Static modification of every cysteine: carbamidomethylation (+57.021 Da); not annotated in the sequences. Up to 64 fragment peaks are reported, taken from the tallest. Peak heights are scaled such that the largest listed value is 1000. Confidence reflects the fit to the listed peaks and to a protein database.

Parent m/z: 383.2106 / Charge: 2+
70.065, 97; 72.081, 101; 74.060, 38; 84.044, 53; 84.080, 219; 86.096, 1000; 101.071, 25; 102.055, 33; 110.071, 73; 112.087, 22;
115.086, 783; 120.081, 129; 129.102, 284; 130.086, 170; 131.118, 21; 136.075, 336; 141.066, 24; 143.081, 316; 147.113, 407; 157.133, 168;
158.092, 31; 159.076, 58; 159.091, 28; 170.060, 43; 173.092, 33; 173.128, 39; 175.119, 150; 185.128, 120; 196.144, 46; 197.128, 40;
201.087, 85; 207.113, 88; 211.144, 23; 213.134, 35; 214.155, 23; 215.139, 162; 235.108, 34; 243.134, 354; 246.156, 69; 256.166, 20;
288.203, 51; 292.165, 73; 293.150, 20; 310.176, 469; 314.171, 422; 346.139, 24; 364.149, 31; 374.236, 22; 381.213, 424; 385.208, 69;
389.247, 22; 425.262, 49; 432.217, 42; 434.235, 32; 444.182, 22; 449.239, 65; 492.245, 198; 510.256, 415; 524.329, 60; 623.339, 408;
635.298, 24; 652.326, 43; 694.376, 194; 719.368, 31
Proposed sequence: AALEAYK (prob. 0.99)
Mods: none | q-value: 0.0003 | Species: Toxoplasma gondii | Residues whose order the peaks leave open: none
Fragment annotation:
Imm-E-H2O: 84.04
Imm-K-NH3: 84.08
Imm-L/I: 86.10
Imm-E: 102.06
a2: 115.09
y1-H2O: 129.10
y1-NH3: 130.09
Imm-Y: 136.08
b2: 143.08
y1: 147.11
int. AL-CO: 157.13
int. EA-CO: 173.09
int. AL: 185.13
int. EA: 201.09
int. AY-CO: 207.11
int. LE-CO: 215.14
int. AY: 235.11
int. LE: 243.13
b3: 256.17
y2-H2O: 292.17
y2-NH3: 293.15
y2: 310.18
int. ALE: 314.17
int. EAY-H2O: 346.14
int. EAY: 364.15
y3: 381.21
b4: 385.21
y4-H2O: 492.25
y4: 510.26
y5: 623.34
y6: 694.38

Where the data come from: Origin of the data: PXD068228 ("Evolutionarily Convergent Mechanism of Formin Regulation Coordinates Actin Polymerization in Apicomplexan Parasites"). The sample comes from Toxoplasma gondii ME49. Sample details: strain: ME49; extract: in-gel tryptic digest. Enzyme used for proteolysis: trypsin. Instrument for these spectra: Orbitrap Eclipse.